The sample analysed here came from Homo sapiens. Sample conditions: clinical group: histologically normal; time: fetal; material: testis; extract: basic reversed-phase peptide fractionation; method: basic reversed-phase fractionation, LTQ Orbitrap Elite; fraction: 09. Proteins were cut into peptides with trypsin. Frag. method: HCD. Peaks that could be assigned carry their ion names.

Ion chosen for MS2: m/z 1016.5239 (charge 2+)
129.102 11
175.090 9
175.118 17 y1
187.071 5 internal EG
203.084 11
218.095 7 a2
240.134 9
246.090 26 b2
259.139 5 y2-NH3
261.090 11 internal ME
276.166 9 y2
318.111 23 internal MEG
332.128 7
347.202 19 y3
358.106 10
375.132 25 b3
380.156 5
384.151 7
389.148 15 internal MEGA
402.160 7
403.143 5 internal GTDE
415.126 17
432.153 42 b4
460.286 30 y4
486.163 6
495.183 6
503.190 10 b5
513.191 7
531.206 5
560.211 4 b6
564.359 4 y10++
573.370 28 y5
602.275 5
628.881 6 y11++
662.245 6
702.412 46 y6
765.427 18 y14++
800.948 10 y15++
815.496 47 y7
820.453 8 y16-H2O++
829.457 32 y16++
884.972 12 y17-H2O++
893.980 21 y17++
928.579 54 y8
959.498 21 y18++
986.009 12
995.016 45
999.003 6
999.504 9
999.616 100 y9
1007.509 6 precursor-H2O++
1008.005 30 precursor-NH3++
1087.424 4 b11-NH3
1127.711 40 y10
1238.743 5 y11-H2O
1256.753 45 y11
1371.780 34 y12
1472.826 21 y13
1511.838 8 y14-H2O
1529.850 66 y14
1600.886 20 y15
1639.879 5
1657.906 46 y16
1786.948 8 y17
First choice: [Carbamyl]-AMEGAGTDEKALIEILATR - very strong
Elemental formula: C85H146N24O31S
Monoisotopic mass: 2031.0307 Da
Precursor error: +1.3 ppm
Measured neutral mass: 2031.033 Da